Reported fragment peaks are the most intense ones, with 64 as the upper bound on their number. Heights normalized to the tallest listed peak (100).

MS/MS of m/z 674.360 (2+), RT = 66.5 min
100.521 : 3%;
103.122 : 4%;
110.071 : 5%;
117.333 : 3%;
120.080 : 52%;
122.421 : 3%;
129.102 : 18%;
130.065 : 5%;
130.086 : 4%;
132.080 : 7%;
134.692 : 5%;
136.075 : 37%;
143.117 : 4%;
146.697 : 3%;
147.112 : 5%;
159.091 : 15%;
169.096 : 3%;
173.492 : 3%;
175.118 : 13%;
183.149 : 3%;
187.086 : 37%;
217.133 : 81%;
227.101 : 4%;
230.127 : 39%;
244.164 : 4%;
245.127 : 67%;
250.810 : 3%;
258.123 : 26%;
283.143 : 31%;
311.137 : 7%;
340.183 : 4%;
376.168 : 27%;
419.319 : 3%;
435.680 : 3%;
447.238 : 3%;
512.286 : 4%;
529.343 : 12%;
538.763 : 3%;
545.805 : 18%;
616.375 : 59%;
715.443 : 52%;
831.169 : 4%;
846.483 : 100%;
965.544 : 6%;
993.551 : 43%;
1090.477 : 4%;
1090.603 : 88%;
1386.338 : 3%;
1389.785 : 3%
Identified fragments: y1 = 175.12; y4 = 529.34; y5 = 616.38; y6 = 715.44; y7 = 846.48; y8 = 993.55; y9 = 1090.60; y9(2+) = 545.81; b2 = 258.12; a2 = 230.13; int. PF-28 = 217.13; int. PF = 245.13; int. PFM = 376.17; F immonium = 120.08; W immonium = 159.09
Sequences that fit: {"AWPFMVSLQLR": "confident, 99%"}
PTMs: none | Monoisotopic mass: 1346.7169 Da | Share of listed intensity explained: 74% | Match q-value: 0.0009 | Protein: Neutrophil elastase (ELANE, P08246) | Residues: 40-50 | Species: Homo sapiens | Observed mass: 1346.705 Da | Termini: one end was not made by the enzyme

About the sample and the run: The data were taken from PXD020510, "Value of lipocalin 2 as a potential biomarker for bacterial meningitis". The sample was prepared from Homo sapiens. Conditions of this sample: material: cerebrospinal fluid. Digestion was done with trypsin. Acquired on Q Exactive HF.